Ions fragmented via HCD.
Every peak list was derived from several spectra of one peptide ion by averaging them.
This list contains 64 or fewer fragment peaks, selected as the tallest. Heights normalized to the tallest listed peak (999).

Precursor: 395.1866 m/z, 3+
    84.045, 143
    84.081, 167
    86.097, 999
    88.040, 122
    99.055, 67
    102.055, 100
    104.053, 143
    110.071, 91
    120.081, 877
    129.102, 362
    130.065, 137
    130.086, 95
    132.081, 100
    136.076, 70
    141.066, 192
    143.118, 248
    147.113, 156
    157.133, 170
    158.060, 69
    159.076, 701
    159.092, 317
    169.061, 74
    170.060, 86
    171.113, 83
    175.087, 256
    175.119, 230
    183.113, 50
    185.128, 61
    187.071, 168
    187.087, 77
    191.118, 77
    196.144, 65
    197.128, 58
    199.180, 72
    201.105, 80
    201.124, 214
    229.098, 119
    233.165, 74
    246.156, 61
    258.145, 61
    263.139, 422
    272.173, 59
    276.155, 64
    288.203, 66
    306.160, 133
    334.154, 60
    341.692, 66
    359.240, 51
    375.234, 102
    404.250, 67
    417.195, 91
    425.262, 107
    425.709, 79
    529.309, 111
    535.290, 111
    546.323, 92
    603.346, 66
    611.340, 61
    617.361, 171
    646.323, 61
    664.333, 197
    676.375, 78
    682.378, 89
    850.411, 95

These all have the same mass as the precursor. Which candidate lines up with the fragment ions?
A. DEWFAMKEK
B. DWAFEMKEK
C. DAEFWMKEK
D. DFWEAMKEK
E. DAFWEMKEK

Option E. b and y ions with a match: 4 for A, 5 for B, 5 for C, 4 for D and 8 for E.

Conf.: 0.99
Annotation: 147.113 (y1 +K) | 276.155 (y2 +E) | 404.250 (y3 +K) | 535.290 (y4 +M) | 664.333 (y5 +E) | 850.411 (y6 +W) | 425.709 (y6++) | 187.071 (b2 +DA) | 129.102 (y1-H2O) | 130.086 (y1-NH3) | 258.145 (y2-H2O) | 646.323 (y5-H2O) | 417.195 (y6-NH3++) | 169.061 (b2-H2O) | 88.040 (a1) | 159.076 (a2) | 84.045 (immonium E-H2O) | 84.081 (immonium K-NH3) | 102.055 (immonium E) | 104.053 (immonium M) | 120.081 (immonium F) | 159.092 (immonium W)